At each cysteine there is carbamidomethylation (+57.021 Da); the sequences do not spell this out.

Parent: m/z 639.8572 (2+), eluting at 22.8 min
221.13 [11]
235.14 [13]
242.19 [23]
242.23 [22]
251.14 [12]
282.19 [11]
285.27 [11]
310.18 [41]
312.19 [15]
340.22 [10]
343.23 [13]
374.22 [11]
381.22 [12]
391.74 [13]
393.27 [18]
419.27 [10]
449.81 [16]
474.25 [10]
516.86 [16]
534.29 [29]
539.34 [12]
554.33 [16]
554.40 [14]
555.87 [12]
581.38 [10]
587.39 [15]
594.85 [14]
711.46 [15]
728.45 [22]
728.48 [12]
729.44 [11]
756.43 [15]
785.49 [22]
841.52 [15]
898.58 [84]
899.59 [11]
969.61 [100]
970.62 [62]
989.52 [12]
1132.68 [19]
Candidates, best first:
1. KLPLFEGLAYGA: 99%
Modified residues: none | Chemical formula: C62H95N13O16 | Bond coverage: 6 of 11 | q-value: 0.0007 | Source protein: Altered inheritance of mitochondria protein 6 (AIM6, Q07716) | Position in protein: 126-137 | Protein's organism: Saccharomyces cerevisiae
Ion assignments: 242.19 = b2; 310.18 = y3; 381.22 = y4; 393.27 = b7^2; 449.81 = b8^2; 581.38 = b5-H2O; 711.46 = b6-NH3; 728.45 = b6; 785.49 = b7; 898.58 = b8; 899.59 = b8 isotope; 969.61 = b9; 970.62 = b9 isotope; 1132.68 = b10

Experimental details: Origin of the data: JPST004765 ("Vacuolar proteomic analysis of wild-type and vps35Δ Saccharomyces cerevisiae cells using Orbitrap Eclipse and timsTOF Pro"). Material from Saccharomyces cerevisiae was analysed. Sample conditions: strain: BY4741; material: isolated vacuoles; genotype: wild type; time: stationary phase. Protein cleavage by trypsin. Fragments were measured at unit resolution, so match them within 0.5 m/z.